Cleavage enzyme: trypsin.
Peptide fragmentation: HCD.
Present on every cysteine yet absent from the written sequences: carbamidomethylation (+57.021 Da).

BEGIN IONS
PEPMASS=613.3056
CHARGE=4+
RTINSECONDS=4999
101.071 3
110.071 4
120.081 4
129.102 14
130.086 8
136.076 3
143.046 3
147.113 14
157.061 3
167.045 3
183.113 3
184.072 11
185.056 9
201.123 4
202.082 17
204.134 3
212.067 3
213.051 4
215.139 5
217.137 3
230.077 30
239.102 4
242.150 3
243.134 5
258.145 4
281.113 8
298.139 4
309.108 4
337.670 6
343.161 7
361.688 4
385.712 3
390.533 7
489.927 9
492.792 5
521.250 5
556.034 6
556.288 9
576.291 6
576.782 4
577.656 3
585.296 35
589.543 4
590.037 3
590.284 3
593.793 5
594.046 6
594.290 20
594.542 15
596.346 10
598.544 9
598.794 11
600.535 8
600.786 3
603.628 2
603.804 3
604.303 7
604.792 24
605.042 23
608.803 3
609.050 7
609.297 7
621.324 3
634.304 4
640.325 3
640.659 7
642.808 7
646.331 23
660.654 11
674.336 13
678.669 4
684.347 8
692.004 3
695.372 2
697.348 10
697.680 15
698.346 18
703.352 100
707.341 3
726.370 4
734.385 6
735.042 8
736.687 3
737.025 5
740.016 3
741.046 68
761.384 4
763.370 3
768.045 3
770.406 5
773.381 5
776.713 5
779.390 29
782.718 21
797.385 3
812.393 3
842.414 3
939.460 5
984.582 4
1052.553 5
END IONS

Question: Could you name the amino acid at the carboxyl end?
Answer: Lysine, written K.

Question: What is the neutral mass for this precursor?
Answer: (m/z − 1.00728) × 4 = 2449.193 Da.

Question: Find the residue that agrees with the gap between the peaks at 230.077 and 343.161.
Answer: Measured gap 113.084 versus residue mass 113.084: a match to leucine or isoleucine (L/I).

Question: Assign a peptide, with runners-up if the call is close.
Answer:
* NDLGNPRGTLQDGTRRFTCSGK: 99%

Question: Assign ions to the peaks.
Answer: Q immonium 101.07 | F immonium 120.08 | y1-H2O 129.10 | y1-NH3 130.09 | y1 147.11 | a2 202.08 | y2 204.13 | b2-H2O 212.07 | b2-NH3 213.05 | internal-TL 215.14 | b2 230.08 | internal-LQ 242.15 | b3 343.16 | y10³⁺ 390.53 | y20⁴⁺ 556.03 | y20⁴⁺ iso1 556.29 | y10-H2O²⁺ 576.29 | y10-NH3²⁺ 576.78 | y10²⁺ 585.30 | p-H2O⁴⁺ 608.80 | p-NH3⁴⁺ 609.05 | p-NH3⁴⁺ iso1 609.30 | y11²⁺ 642.81 | y17³⁺ 646.33 | y18³⁺ 684.35 | y19³⁺ 703.35 | y20³⁺ 741.05 | y21³⁺ 779.39 | y15²⁺ 842.41